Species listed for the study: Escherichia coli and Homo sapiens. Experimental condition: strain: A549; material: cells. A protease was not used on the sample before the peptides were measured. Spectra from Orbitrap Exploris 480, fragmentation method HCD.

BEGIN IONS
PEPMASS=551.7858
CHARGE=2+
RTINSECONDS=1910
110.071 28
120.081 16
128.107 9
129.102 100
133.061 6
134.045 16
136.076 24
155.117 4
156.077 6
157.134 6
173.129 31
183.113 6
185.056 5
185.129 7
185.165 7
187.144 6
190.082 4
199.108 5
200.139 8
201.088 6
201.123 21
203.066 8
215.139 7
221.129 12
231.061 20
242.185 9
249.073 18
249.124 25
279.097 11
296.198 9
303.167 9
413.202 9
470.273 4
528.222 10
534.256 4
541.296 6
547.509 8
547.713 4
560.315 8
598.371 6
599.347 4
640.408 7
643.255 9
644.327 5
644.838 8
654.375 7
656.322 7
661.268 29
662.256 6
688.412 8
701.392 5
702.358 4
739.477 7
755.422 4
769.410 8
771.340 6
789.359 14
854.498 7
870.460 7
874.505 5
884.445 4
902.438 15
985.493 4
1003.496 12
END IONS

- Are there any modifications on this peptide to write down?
  No.

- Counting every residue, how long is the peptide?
  Length: 10 residues.

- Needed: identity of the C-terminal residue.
  D = aspartate.

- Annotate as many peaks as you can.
  134.045 (y1), 173.129 (a2), 183.113 (b2-H2O), 201.123 (b2), 231.061 (y2-H2O), 249.073 (y2), 296.198 (b3-H2O), 413.202 (PTVD internal), 640.408 (b6), 643.255 (y6-H2O), 661.268 (y6), 739.477 (b7), 789.359 (y7), 854.498 (b8), 884.445 (y8-H2O), 902.438 (y8), 985.493 (y9-H2O), 1003.496 (y9)

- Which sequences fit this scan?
  VTIKPTVDDD (prob. 0.99)

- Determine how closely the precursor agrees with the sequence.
  +1.5 ppm, based on a calculated m/z of 551.7850.